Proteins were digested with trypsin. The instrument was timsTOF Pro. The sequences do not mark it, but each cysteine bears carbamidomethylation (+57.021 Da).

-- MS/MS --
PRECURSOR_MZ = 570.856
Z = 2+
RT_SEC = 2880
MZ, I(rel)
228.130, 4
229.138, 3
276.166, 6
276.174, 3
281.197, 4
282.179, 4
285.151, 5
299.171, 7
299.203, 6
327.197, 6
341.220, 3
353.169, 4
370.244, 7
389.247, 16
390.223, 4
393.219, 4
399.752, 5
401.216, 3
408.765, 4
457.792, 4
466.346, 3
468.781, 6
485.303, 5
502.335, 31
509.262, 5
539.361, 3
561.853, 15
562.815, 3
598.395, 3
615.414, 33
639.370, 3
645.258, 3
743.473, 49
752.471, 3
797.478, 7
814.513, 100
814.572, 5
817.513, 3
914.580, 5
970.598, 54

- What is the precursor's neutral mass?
  The value is 1139.697 Da, the product of (m/z − 1.00728) and 2.

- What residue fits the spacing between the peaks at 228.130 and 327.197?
  The gap is 99.067, which matches valine (V), residue mass 99.068.

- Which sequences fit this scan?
  GIGVAQILLTR
Confidence: 99%

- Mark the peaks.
  276.166,y2
389.247,y3
502.335,y4
615.414,y5
743.473,y6
814.513,y7
970.598,y9
228.130,b3
327.197,b4
639.370,b7
752.471,b8
485.303,y4-NH3
598.395,y5-NH3
299.203,y5-H2O^2
797.478,y7-NH3
509.262,b6-NH3
561.853,precursor-H2O^2
299.171,internal-VAQ

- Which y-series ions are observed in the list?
  y2, y3, y4, y5, y6, y7 and y9.

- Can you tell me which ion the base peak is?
  The signal at m/z 814.513 corresponds to y7, namely the last 7 residues (AQILLTR), charge 1+.